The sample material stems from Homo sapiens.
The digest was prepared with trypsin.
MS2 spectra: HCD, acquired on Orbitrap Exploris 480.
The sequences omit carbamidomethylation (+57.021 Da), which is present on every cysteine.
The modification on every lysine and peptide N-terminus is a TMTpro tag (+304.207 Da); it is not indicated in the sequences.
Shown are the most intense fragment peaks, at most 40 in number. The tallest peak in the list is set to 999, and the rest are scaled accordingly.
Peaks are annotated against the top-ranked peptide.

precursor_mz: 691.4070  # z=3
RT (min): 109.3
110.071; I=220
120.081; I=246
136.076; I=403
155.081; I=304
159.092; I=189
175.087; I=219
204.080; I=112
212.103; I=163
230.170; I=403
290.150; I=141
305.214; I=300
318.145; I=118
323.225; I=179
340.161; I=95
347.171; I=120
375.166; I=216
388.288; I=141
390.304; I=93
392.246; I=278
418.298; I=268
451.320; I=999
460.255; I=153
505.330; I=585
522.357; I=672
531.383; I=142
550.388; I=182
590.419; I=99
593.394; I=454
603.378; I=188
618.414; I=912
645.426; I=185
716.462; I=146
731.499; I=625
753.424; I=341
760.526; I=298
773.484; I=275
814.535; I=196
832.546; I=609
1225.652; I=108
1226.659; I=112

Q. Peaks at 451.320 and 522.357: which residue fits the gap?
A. The gap equals 71.037 and corresponds to alanine (A), which has a residue mass of 71.037.

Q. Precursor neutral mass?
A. The m/z less the proton mass (1.00728), all multiplied by 3, is 2071.199 Da.

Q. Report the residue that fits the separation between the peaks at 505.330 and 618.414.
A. The step is 113.084; leucine or isoleucine (L/I) has residue mass 113.084 and matches it.

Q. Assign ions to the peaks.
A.
136.076: imm. Y
155.081: internal-PG
305.214: cleaved tag
318.145: internal-PGY
375.166: internal-PGYG
392.246: b1
451.320: y1
505.330: b2
522.357: y2
590.419: a3
593.394: y3
618.414: b3
731.499: b4
753.424: y4
814.535: b5-H2O
832.546: b5

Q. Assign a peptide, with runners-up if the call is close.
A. SIIITPGYGLCAAK, 0.99

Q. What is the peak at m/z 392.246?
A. The peak at m/z 392.246 is the ion b1, which here means the first residue (S), charge 1+.